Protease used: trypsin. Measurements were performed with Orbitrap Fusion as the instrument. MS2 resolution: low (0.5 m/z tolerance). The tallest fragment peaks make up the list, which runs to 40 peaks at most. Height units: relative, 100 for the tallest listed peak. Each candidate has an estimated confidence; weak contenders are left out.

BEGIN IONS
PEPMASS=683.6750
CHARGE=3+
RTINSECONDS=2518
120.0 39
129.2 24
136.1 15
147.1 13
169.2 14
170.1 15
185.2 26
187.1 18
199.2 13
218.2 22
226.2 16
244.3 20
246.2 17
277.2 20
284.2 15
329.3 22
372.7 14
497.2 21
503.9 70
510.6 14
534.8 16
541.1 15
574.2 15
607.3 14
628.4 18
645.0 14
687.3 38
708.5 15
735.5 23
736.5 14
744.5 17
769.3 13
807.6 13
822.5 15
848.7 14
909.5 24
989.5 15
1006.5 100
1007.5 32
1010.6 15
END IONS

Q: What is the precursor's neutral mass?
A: The m/z less the proton mass (1.00728), all multiplied by 3, is 2048.003 Da.

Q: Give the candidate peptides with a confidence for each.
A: NMLSQLGVSIPSNTNMNTK, very strong, 99%

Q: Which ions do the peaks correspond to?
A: y1-H2O (129.2); y1 (147.1); a2 (218.2); b2 (246.2); y9 2+ (503.9); b5 (574.2); y5 (607.3); b6 (687.3); y6 (708.5); b7 (744.5); y7 (822.5); y8 (909.5); y9-NH3 (989.5); y9 (1006.5); y9 iso1 (1007.5)

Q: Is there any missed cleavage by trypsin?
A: No missed sites.

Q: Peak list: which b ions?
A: b2, b5, b6 and b7.

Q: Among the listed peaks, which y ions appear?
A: y1, y5, y6, y7, y8 and y9.